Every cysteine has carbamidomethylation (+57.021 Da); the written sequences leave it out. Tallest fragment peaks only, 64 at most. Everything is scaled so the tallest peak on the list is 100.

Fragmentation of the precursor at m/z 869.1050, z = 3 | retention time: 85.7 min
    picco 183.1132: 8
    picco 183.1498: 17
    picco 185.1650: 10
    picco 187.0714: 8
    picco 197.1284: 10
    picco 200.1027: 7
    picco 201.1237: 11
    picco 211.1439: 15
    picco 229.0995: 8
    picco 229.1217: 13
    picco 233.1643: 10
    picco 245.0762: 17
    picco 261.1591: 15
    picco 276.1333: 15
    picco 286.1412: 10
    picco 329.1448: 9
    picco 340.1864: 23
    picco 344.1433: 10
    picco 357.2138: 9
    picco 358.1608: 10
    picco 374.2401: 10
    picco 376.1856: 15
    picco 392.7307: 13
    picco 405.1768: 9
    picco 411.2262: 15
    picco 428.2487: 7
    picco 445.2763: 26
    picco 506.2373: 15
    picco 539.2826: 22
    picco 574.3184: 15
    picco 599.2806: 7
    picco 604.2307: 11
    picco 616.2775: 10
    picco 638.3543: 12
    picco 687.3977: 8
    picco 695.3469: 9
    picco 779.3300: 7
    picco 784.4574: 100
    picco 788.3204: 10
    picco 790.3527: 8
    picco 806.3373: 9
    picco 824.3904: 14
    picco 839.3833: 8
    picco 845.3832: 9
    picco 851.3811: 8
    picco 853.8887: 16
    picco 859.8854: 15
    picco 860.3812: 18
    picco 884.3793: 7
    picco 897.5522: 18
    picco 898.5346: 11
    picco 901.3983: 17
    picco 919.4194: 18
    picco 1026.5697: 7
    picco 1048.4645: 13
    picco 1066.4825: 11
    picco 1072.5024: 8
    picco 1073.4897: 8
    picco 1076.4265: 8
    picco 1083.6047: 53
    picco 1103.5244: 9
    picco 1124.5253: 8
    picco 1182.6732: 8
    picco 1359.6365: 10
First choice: not identified

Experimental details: This one is from Hyphomicrobium sp. MC8b. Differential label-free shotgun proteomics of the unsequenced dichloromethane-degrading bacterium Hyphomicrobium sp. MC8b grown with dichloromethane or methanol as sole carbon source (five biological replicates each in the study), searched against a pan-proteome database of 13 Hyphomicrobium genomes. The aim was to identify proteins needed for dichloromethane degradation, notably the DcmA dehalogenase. Proteolytic enzyme: trypsin. Measured on Q Exactive HF.